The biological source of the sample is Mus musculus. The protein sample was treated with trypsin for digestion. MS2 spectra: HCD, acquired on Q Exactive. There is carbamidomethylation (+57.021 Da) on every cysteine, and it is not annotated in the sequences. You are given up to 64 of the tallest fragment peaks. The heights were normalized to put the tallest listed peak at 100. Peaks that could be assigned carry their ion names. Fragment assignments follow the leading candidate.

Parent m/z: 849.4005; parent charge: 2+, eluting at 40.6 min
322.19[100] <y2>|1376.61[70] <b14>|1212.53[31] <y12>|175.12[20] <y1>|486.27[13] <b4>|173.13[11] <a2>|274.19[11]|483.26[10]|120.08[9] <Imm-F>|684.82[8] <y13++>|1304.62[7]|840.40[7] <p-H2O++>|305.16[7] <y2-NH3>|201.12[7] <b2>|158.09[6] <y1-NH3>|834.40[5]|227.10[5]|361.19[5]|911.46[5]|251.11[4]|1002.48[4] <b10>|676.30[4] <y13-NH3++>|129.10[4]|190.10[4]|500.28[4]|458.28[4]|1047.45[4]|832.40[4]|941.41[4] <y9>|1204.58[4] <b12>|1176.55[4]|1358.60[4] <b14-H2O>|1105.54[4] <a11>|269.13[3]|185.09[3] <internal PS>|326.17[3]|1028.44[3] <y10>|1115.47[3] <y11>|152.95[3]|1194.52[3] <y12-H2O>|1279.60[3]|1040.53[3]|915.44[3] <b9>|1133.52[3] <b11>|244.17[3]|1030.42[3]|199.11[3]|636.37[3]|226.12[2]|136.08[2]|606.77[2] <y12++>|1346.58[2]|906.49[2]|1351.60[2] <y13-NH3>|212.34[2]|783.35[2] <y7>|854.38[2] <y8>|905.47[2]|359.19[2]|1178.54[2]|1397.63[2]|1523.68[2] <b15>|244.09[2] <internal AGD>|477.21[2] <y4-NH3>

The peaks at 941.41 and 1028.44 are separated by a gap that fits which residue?
Gap 87.03: serine (S), residue mass 87.03.

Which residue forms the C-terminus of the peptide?
Residue: arginine (R).

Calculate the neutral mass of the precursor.
1696.786 Da. Working: subtract the proton mass 1.00728 from the m/z, then multiply by 2.

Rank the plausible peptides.
#1 SLERPSSSASMAGDFR [very strong]

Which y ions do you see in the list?
y1, y2, y7, y8, y9, y10, y11, y12 and y13.

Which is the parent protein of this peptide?
Sorbin and SH3 domain-containing protein 2 (Sorbs2, Q3UTJ2), residues 319 to 334.

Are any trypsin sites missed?
No site was missed.